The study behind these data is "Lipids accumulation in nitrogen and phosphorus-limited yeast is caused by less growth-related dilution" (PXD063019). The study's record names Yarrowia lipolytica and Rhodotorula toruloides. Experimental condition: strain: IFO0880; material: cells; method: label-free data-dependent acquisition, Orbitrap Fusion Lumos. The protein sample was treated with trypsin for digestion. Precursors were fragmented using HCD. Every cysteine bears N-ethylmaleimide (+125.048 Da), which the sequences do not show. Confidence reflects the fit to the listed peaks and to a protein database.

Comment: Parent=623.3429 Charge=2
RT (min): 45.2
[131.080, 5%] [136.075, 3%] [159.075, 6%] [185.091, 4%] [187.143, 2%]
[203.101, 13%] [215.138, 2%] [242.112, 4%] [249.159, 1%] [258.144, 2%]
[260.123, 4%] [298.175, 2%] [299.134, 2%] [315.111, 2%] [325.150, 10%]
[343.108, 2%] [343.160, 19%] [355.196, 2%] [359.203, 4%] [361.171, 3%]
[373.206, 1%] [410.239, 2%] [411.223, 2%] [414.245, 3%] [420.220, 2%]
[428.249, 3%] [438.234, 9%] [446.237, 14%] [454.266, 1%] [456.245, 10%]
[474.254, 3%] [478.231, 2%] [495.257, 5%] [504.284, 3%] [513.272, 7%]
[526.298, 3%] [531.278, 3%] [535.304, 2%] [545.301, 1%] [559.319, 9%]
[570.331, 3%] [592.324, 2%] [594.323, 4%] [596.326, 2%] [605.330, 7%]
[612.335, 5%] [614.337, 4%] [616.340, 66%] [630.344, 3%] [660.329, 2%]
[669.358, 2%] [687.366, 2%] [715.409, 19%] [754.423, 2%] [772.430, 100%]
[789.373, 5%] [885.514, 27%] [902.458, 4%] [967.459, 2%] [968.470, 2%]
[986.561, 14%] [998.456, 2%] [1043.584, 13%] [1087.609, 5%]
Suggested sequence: SATTLGVGISRPS (confidence 0.99)
Chemical formula: C52H92N16O19
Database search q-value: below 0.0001
Observed mass: 1244.671 Da
Residues whose order the peaks leave open: S1-A2, P12-S13
Peaks accounted for: 772.430 (y8), 616.340 (y6), 885.514 (y9), 715.409 (y7), 343.160 (b4-18), 446.237 (y4), 986.561 (y10), 1043.584 (b11), 203.101 (y2), 456.245 (b5-18), 559.319 (y5), 159.075 (b2), 612.335 (b7-18), 1087.609 (y11), 131.080 (a2), 359.203 (y3), 185.091 (y2-18), 242.112 (b3-18), 614.337 (parent-18^2), 260.123 (b3), 361.171 (b4), 531.278 (b6), 414.245 (GISR internal), 630.344 (b7), 474.254 (b5), 669.358 (b8-18), 187.143 (TL-28 internal), 535.304 (y11-18^2), 754.423 (y8-18), 258.144 (GIS internal), 687.366 (b8), 215.138 (TL internal), 373.206 (TTLG internal)